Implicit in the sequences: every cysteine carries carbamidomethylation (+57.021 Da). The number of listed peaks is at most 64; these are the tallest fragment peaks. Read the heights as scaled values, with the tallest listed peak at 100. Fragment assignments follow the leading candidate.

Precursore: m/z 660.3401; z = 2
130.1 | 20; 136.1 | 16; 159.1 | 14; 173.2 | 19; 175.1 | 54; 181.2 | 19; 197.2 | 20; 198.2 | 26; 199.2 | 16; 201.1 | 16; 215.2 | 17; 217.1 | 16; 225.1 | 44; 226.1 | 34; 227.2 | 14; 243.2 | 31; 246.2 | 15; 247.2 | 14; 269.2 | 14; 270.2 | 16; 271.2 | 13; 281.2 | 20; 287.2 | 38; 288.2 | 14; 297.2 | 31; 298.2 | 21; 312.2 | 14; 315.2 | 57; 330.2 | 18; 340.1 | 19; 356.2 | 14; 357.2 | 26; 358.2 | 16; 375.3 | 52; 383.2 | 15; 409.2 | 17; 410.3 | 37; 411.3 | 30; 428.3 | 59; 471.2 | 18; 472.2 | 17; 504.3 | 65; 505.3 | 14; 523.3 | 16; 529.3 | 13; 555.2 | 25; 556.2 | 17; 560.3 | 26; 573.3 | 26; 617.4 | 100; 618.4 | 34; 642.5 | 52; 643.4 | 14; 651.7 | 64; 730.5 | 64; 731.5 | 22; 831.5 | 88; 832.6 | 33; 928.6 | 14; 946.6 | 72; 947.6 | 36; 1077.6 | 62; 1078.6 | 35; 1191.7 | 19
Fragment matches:
175.1	y1
215.2	a2
225.1	b2-H2O
243.2	b2
270.2	y2-H2O
288.2	y2
356.2	b3-H2O
357.2	b3-NH3
375.3	y3
471.2	b4-H2O
504.3	y4
505.3	y4+i
573.3	b5-NH3
617.4	y5
618.4	y5+i
651.7	precursor-H2O^2
730.5	y6
731.5	y6+i
831.5	y7
832.6	y7+i
928.6	y8-H2O
946.6	y8
947.6	y8+i
1077.6	y9
1078.6	y9+i
1191.7	y10
Best candidate: QNMDTLLESLR (99%)
Modified residues: none
Elemental formula: C54H94N16O20S
Theoretical neutral mass: 1318.6551 Da
Mass error: +8.0 ppm
Matched intensity: 55%
Bond coverage: 10 of 10
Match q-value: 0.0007

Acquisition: Organism: Trypanosoma brucei. Recorded for this sample: strain: procyclic form 29-13; material: mitochondrial extract; extract: streptavidin pulldown of biotinylated proteins; genotype: parental (no TurboID). Proteins were digested with trypsin. Peptides were fragmented with HCD and the spectra were recorded on Orbitrap Fusion Lumos. MS2 resolution: low (0.5 m/z tolerance).